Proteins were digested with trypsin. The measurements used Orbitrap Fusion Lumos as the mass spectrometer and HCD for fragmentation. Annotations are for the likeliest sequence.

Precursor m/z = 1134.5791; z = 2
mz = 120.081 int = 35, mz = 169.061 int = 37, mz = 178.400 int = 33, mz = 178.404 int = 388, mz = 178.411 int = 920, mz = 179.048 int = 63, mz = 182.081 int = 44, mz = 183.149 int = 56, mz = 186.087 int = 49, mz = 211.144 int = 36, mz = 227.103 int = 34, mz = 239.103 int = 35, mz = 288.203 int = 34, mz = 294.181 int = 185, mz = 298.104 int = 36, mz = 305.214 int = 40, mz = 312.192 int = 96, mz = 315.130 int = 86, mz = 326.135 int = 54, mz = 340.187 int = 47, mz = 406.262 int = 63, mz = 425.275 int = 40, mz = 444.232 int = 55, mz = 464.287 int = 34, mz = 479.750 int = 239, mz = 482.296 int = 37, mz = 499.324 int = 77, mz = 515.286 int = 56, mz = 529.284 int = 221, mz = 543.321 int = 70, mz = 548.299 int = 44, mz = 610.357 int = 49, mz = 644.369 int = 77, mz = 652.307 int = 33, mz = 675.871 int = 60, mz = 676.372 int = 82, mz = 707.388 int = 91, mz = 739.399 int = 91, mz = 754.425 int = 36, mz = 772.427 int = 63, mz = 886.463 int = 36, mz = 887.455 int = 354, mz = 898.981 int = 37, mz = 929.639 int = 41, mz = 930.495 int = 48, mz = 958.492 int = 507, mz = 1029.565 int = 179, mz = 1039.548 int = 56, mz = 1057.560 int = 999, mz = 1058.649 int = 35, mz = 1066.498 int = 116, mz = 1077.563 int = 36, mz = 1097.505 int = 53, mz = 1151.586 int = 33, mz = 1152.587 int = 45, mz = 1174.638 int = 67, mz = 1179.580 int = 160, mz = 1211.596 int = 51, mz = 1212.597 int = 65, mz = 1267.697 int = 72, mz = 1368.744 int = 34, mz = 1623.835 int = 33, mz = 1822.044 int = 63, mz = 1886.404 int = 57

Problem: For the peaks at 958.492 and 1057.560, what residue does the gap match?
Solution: Between the peaks lies a gap of 99.068, matching valine (V), for which the residue mass is 99.068.

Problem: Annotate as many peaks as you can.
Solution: 182.081 y1 +Y; 239.103 y2 +G; 326.135 y3 +S; 1211.596 y11; 406.262 b1 +[+304.2071]-T; 543.321 b2 +H; 644.369 b3 +T; 772.427 b4 +Q; 887.455 b5 +D; 958.492 b6 +A; 1057.560 b7 +V; 1267.697 b9 +PL; 1368.744 b10 +T; 1039.548 b7-H2O; 675.871 b10-H2O 2+; 930.495 a6; 1029.565 a7; 294.181 internal-PLT-H2O; 312.192 internal-PLT; 315.130 internal-QDA; 425.275 internal-PLTL; 482.296 internal-PLTLG; 610.357 internal-PLTLGQ; 120.081 immonium F; 305.214 cleaved tag; 676.372 b10-H2O 2+ isotope; 1212.597 y11 isotope

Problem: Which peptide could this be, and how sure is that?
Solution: [+304.2071]-THTQDAVPLTLGQEFSGY - firm

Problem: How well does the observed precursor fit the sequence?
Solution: The error is +1.8 ppm, given a calculated m/z of 1134.5770.